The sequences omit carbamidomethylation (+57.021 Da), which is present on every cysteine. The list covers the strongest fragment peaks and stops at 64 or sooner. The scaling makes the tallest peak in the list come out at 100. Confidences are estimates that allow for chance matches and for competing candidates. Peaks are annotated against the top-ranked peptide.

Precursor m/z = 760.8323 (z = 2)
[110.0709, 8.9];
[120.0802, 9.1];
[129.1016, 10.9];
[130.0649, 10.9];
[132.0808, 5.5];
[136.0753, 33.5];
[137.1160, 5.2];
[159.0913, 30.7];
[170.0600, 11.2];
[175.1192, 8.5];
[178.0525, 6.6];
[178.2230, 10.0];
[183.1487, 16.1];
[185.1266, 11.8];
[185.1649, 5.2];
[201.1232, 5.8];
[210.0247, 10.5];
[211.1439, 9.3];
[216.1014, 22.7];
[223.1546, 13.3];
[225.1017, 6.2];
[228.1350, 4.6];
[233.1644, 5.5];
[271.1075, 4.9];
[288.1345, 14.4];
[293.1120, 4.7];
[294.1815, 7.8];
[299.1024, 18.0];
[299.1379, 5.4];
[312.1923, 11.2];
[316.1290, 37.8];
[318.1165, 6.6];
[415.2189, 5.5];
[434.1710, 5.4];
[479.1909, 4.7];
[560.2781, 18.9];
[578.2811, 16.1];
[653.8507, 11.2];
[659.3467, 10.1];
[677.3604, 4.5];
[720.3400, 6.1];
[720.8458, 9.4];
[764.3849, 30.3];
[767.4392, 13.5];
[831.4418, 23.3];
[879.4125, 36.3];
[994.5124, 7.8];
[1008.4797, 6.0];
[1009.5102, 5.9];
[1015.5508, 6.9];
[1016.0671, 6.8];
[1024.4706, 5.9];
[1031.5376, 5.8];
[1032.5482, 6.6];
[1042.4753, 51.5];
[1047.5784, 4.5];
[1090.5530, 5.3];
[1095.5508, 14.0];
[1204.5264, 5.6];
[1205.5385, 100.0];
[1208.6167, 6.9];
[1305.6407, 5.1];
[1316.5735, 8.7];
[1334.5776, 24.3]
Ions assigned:
mz,ion
185.1266,y1 +R[Label:13C(6)15N(4)]
415.2189,y3 +TE
578.2811,y4 +Y
677.3604,y5 +V
764.3849,y6 +S
879.4125,y7 +D
1042.4753,y8 +Y
1205.5385,y9 +Y
1334.5776,y10 +E
316.1290,b2 +WE
479.1909,b3 +Y
560.2781,y4-H2O
659.3467,y5-H2O
1024.4706,y8-H2O
1316.5735,y10-H2O
288.1345,a2
293.1120,internal-EY
136.0753,imm. Y
159.0913,imm. W
Best match: WEYYDSVYTER[Label:13C(6)15N(4)]
Assignment confidence: near certain, 99%
Mods: a heavy SILAC label on R11 | Elemental formula: C64[13C]6H91N11[15N]4O23 | Calculated mass: 1519.6495 Da | Matched intensity: 53% | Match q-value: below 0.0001 | Source protein: Dipeptidyl peptidase 4 (DPP4, P27487) | Residues: 659-669 | Species: Homo sapiens | Neutral mass: 1519.650 Da | Order taken from the database: T9-E10

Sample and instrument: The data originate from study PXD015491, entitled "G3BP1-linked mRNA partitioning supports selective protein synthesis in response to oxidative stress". Organism(s): Homo sapiens. The sample: strain: PC-3; material: cells; extract: streptavidin pull-down of APEX-biotinylated proteins; silac mix: light empty-vector APEX control and heavy APEX-G3BP1. The proteins had been digested by trypsin. Acquisition details: instrument Orbitrap Fusion Lumos, fragmentation HCD.